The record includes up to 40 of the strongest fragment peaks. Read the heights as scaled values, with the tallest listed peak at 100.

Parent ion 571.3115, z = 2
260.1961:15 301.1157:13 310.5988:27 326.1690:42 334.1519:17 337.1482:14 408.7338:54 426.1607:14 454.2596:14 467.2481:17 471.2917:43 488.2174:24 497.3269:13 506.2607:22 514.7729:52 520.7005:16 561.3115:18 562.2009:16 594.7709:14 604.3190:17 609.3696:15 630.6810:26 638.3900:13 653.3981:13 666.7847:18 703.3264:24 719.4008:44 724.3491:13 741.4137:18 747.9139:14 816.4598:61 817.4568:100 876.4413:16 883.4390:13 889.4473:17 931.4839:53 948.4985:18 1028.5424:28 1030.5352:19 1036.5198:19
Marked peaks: 260.1961 y2 +LK; 471.2917 y4 +PN; 719.4008 y6 +FT; 816.4598 y7 +P; 408.7338 y7²⁺; 931.4839 y8 +D; 1028.5424 y9 +P; 514.7729 y9²⁺; 326.1690 b3 +LPD; 506.2607 y9-NH3²⁺
ID: LPDPFTPNLK (almost certain, 99%)
Chemical formula: C54H84N12O15; Monoisotopic mass: 1140.6179 Da; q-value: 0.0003; Protein match: CCR4-NOT transcription complex subunit 1 (Cnot1, Q6ZQ08); Protein's organism: Mus musculus; Neutral mass: 1140.608 Da

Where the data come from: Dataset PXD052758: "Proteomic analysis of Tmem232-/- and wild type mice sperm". The sample originates from Mus musculus. Conditions of this sample: material: sperm from caudal epididymis; time: 8 weeks old; multiplexed genotypes: Tmem232 knockout and wild type. Digested with trypsin. Analysis was carried out on timsTOF Pro. Fragment m/z values are singly charged equivalents where a charge could be assigned, and as recorded otherwise.